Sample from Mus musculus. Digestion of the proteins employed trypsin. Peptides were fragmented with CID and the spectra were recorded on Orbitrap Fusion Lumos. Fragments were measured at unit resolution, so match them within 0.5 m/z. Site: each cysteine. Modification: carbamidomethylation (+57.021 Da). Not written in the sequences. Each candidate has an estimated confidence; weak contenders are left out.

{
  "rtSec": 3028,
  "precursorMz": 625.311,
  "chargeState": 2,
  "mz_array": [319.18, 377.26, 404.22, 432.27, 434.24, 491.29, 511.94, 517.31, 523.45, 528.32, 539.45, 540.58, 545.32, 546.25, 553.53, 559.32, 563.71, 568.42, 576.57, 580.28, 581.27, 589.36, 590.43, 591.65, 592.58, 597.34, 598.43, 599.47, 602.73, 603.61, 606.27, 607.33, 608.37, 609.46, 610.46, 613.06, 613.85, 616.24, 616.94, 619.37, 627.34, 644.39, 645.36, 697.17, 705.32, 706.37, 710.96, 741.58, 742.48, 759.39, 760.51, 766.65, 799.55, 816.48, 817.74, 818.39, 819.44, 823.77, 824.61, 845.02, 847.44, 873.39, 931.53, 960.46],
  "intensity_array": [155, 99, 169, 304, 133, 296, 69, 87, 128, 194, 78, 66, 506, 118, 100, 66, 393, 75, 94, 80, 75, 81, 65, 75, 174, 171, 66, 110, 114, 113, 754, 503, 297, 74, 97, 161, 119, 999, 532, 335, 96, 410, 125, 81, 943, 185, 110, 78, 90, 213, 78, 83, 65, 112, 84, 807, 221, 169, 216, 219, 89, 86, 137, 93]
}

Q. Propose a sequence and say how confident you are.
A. GFNILVDGGSDR - very strong

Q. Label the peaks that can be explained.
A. b(3) at 319.18; y(3) at 377.26; a(4) at 404.22; b(4) at 432.27; y(4) at 434.24; y(5) at 491.29; a(5) at 517.31; y(10) 2+ at 523.45; b(5)-NH3 at 528.32; b(5) at 545.32; b(5) isotope at 546.25; y(6) at 606.27; precursor-H2O 2+ at 616.24; b(6)-NH3 at 627.34; b(6) at 644.39; b(6) isotope at 645.36; y(7) at 705.32; y(7) isotope at 706.37; b(7)-NH3 at 742.48; b(7) at 759.39; b(7) isotope at 760.51; b(8)-NH3 at 799.55; b(8) at 816.48; y(8) at 818.39; y(8) isotope at 819.44; b(9) at 873.39; y(9) at 931.53; b(10) at 960.46

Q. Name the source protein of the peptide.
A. Microtubule-associated protein 1A (Map1a, Q9QYR6), residues 57 to 68.

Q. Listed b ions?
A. b3, b4, b5, b6, b7, b8, b9 and b10.